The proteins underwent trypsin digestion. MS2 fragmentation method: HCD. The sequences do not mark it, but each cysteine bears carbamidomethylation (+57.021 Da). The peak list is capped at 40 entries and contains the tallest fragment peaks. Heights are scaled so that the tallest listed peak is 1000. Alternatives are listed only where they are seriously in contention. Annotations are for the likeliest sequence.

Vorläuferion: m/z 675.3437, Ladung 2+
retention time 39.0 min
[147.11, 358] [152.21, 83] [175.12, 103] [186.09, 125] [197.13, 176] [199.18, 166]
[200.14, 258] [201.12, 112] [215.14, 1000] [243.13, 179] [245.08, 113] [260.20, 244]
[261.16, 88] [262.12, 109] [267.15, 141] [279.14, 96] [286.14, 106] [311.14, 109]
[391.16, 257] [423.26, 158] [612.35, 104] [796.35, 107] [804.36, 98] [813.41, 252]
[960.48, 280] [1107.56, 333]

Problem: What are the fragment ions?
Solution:
  147.11 y1 +K
  260.20 y2 +L
  423.26 y3 +Y
  813.41 y6 +NEF
  960.48 y7 +F
  1107.56 y8 +F
  243.13 b2 +EI
  215.14 a2
  261.16 internal IF
  262.12 internal FN
  311.14 internal FY
  391.16 internal FNE

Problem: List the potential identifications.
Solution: EIFFNEFYLK - very high

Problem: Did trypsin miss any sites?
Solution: None present.

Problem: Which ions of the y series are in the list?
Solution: y1, y2, y3, y6, y7 and y8.

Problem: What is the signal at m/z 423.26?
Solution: That peak, m/z 423.26, is y3: the last 3 residues (YLK), charge 1+.

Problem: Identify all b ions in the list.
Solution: b2.